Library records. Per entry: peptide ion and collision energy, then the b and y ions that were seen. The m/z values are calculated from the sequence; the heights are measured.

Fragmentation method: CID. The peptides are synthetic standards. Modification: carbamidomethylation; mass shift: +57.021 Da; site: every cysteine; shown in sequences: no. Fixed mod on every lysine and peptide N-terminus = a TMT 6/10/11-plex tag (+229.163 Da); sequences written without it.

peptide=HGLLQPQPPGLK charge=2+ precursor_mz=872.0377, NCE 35
[1376.846:8] <y11>
[1367.800:6] <b11>
[1319.825:2] <y10>
[1254.716:1] <b10>
[1206.741:10] <y9>
[1100.641:2] <b8>
[1093.657:8] <y8>
[1003.589:45] <b7>
[965.598:72] <y7>
[875.530:1] <b6>
[778.477:100] <b5>
[740.487:100] <y5>
[650.419:28] <b4>
[643.434:11] <y4>
[627.861:2] <b10 2+>
[603.874:1] <y9 2+>
[547.332:2] <y8 2+>
[546.381:10] <y3>
[537.335:20] <b3>
[502.298:1] <b7 2+>
[489.360:2] <y2>
[424.251:5] <b2>
[376.276:13] <y1>
[367.229:7] <b1>

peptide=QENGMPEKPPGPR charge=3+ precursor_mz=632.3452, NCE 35
[1106.652:19] <y8>
[1015.472:19] <b7>
[1009.599:1] <y7>
[886.429:1] <b6>
[880.557:6] <y6>
[860.958:18] <b12 2+>
[812.432:7] <b11 2+>
[789.376:32] <b5>
[769.403:13] <y12 2+>
[735.395:4] <b9 2+>
[704.882:18] <y11 2+>
[686.868:100] <b8 2+>
[658.336:27] <b4>
[647.861:9] <y10 2+>
[619.350:5] <y9 2+>
[601.314:9] <b3>
[553.830:51] <y8 2+>
[523.299:47] <y5>
[505.303:4] <y7 2+>
[487.271:15] <b2>
[440.782:55] <y6 2+>
[426.246:5] <y4>
[358.229:9] <b1>
[272.172:1] <y2>

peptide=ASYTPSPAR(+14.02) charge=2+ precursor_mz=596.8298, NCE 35
[1004.525:67] <b8>
[933.488:2] <b7>
[892.452:72] <y8>
[836.435:68] <b6>
[805.420:30] <y7>
[749.403:2] <b5>
[652.350:100] <b4>
[642.357:33] <y6>
[551.303:30] <b3>
[541.309:50] <y5>
[444.257:4] <y4>
[388.239:20] <b2>
[357.224:6] <y3>
[301.207:29] <b1>
[222.632:1] <y4 2+>
[189.135:20] <y1>